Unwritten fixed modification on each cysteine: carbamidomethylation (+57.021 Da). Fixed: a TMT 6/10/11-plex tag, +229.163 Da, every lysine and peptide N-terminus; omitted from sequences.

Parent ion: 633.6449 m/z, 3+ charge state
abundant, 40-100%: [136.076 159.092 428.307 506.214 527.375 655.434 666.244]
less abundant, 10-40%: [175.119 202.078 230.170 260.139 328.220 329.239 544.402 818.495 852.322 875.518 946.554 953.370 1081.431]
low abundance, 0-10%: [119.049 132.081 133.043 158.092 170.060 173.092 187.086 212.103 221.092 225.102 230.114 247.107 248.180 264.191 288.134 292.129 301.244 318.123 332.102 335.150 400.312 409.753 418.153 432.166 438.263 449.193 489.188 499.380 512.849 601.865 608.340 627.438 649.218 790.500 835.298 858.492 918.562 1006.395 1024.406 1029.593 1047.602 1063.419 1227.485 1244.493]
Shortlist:
- VVVQYGATWCGNCR - 99%
Modified residues: only the fixed ones; Molecular formula: C79[13C]4H128N23[15N]O23S2; Theoretical neutral mass: 1897.9130 Da; Precursor mass error: -0.1 ppm; Backbone bonds with an ion: 13 of 13; Measured neutral mass: 1897.913 Da; Stretches of unproven order: none
Labelled peaks:
133.043: imm C(cam)
136.076: imm Y
158.092: y1-17
159.092: imm W
173.092: AT internal
175.119: y1
212.103: GAT-18 internal
221.092: YG internal
225.102: y3^2
230.114: GAT internal
230.170: tag ion
260.139: TW-28 internal
288.134: TW internal
292.129: QY internal
301.244: a1
318.123: y2-17
329.239: b1
332.102: CGN internal
335.150: y2
400.312: a2
418.153: y6-17^2
428.307: b2
432.166: y3-17
449.193: y3
489.188: y4-17
499.380: a3
506.214: y4
527.375: b3
627.438: a4
649.218: y5-17
655.434: b4
666.244: y5
790.500: a5
818.495: b5
835.298: y6-17
852.322: y6
858.492: b6-17
875.518: b6
918.562: a7
946.554: b7
953.370: y7
1006.395: y8-18
1024.406: y8
1029.593: b8-18
1047.602: b8
1063.419: y9-18
1081.431: y9
1244.493: y10

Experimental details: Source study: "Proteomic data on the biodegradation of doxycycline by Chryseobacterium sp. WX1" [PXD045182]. Material from Chryseobacterium sp. P567 was analysed. Recorded for this sample: strain: WX1; material: cells; time: 24 h; medium: doxycycline degradation medium. The peptides result from digestion with trypsin. Spectra from Orbitrap Exploris 480, fragmentation method HCD.